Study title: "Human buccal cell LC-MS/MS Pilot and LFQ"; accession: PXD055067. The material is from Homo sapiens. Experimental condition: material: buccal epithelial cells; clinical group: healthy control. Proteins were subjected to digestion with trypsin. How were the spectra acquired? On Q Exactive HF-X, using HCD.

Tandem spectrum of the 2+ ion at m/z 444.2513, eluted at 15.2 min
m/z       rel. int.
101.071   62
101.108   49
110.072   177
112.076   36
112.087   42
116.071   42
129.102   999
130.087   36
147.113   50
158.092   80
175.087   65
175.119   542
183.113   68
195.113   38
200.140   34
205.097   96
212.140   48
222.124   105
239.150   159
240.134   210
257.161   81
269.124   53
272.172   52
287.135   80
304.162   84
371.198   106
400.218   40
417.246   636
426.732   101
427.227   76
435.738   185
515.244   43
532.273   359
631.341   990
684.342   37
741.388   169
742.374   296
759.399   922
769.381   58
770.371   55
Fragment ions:
- y1, 175.119
- y2, 304.162
- y3, 417.246
- y4, 532.273
- y5, 631.341
- y6, 759.399
- b2, 257.161
- y1-17, 158.092
- y2-17, 287.135
- y3-17, 400.218
- y4-17, 515.244
- y6-18, 741.388
- y6-17, 742.374
- y6-18(2+), 371.198
- b2-18, 239.150
- b2-17, 240.134
- a1, 101.108
- prec-17(2+), 435.738
- imm Q, 101.071
- imm R-17, 112.087
ID: KQVDLER, 99%
PTMs: none
Calculated mass: 886.4872 Da
Matched intensity: 70%
Bonds covered: 6 of 6
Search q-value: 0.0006
Protein match: Periplakin (PPL, O60437)